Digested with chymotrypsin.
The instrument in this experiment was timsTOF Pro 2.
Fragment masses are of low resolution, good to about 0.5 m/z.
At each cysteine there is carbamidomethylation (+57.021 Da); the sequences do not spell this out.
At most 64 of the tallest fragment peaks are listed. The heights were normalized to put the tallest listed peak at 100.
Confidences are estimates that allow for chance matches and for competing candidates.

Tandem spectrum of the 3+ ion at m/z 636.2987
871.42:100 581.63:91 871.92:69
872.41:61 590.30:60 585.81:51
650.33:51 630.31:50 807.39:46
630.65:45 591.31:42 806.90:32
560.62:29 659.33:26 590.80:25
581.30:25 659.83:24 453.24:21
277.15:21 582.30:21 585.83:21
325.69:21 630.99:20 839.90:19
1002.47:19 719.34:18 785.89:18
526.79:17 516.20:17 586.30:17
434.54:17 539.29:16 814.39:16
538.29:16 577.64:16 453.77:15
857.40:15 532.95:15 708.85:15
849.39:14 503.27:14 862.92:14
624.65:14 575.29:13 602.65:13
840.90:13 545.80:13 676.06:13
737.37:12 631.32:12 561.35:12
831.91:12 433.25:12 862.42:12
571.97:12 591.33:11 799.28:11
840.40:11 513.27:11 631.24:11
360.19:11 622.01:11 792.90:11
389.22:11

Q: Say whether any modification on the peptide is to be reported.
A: None.

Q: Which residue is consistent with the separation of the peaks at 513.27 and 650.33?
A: The two peaks differ by 137.06; this matches histidine (H), residue mass 137.06.

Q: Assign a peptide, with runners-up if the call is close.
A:
  DIHFHSPAFQHPPTEF [0.99]

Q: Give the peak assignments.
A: b15²⁺ 871.42; b15³⁺ 581.63; y5 590.30; y10²⁺ 585.81; b5 650.33; prec-H2O³⁺ 630.31; b14²⁺ 806.90; b11²⁺ 659.33; b10²⁺ 590.80; b8²⁺ 453.24; y2-H2O 277.15; b5²⁺ 325.69; y14²⁺ 839.90; y8 1002.47; b6-H2O 719.34; b9²⁺ 526.79; b6 737.37; b4 513.27

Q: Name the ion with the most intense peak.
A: m/z 871.42 is due to b15²⁺, that is, the first 15 residues (DIHFHSPAFQHPPTE), charge 2+.

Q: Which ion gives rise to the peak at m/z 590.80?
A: At m/z 590.80: b10²⁺, corresponding to the first 10 residues (DIHFHSPAFQ), charge 2+.

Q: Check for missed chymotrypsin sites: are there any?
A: Missed sites: 2, after F4 and F9.